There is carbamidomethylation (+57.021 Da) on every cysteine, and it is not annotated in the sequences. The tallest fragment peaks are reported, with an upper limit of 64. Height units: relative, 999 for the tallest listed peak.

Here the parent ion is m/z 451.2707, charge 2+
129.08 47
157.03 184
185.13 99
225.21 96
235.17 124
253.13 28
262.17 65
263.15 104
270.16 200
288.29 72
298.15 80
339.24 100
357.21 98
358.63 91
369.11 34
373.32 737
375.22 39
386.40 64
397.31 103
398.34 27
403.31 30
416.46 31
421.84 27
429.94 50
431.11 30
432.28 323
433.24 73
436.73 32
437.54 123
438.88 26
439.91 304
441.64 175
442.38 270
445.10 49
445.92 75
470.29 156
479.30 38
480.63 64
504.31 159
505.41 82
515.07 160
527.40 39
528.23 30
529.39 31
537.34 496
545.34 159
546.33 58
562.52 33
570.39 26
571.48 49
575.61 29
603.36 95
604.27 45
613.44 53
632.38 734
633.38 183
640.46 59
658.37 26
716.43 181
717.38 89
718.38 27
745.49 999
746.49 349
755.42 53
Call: GVISLGLDK
Confidence: 99%
Alternatives: nothing close
Monoisotopic mass: 900.5280 Da
Precursor error: -1.3 ppm
Share of listed intensity explained: 57%
Source protein: CRISPR-associated protein (B2M23_03890, A0AAC9QSA5)
Observed mass: 900.527 Da
Residues whose order the peaks leave open: G1-V2
Peak identities:
262.17: y2 +DK
375.22: y3 +L
432.28: y4 +G
545.34: y5 +L
632.38: y6 +S
745.49: y7 +I
373.32: y7^2
157.03: b2 +GV
270.16: b3 +I
357.21: b4 +S
470.29: b5 +L
640.46: b7 +GL
755.42: b8 +D
339.24: b4-H2O
442.38: parent-H2O^2
433.24: y4+i
546.33: y5+i
633.38: y6+i
746.49: y7+i

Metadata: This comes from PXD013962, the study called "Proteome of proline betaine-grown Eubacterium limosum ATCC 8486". Sample: Eubacterium limosum. Experimental condition: strain: ATCC 8486; material: cells; medium: defined medium with 50 mM proline betaine; treatment: growth substrate proline betaine. The peptides result from digestion with trypsin. Acquisition was done on Orbitrap Fusion. Fragment tolerance: 0.5 m/z.